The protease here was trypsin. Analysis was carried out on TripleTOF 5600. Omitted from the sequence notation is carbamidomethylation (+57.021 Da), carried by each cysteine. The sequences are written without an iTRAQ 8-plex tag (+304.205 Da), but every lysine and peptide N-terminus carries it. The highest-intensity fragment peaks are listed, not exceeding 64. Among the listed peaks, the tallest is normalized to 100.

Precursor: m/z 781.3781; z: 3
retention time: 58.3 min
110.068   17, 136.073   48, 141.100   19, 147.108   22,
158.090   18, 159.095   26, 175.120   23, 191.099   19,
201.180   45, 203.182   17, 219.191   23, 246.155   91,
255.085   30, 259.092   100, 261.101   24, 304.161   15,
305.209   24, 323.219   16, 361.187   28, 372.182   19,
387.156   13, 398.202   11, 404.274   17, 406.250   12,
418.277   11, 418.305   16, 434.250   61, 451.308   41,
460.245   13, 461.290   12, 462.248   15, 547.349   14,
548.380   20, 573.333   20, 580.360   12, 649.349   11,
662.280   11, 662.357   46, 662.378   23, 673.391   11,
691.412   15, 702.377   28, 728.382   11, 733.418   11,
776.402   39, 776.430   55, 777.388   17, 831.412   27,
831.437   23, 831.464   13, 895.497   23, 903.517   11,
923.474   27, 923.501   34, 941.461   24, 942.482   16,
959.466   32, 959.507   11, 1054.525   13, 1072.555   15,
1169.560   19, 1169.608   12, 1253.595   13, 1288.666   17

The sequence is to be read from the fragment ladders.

A precursor at m/z 781.3781 with charge 3+ means a neutral mass of 2341.112 Da.

y series, read from the C-terminus, starting from water plus a proton (19.018):
y1 175.120: +156.102 = R
y2 246.155: +71.035 = A
y3 361.187: +115.032 = D
y4 460.245: +99.058 = V
y5 573.333: +113.088 = L/I
y6 702.377: +129.044 = E
y7 831.412: +129.035 = E
y8 959.466: +128.054 = Q
y9 1072.555: +113.089 = L/I
From the end of the y ladder to the whole peptide (MH+): 1269.56 = a gap, left open

Stepping through the b ions from the N-terminus, beginning from a proton (1.007):
b1 434.250: +433.243 = E with the terminal +304.21
b2 547.349: +113.099 = L/I
b3 662.357: +115.008 = D
b4 776.402: +114.045 = N
b5 923.474: +147.072 = F
b6 1054.525: +131.051 = M
b7 1169.560: +115.035 = D

Given the precursor mass, the b ion at 1169.560 and the y ion at 1072.555 break bonds that are 101.01 apart: T

Sequence matched: ELDNFMDTLQEEIVDAR (theoretical mass 2341.141 Da). The ladders do not distinguish L from I.

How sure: firm
Assigned peaks: {"158.090": "y1-NH3", "175.120": "y1", "246.155": "y2", "305.209": "intact tag", "361.187": "y3", "434.250": "b1", "460.245": "y4", "547.349": "b2", "573.333": "y5", "662.357": "b3", "702.377": "y6", "776.402": "b4", "831.412": "y7", "923.474": "b5", "941.461": "y8-H2O", "959.466": "y8", "1054.525": "b6", "1072.555": "y9", "1169.560": "b7"}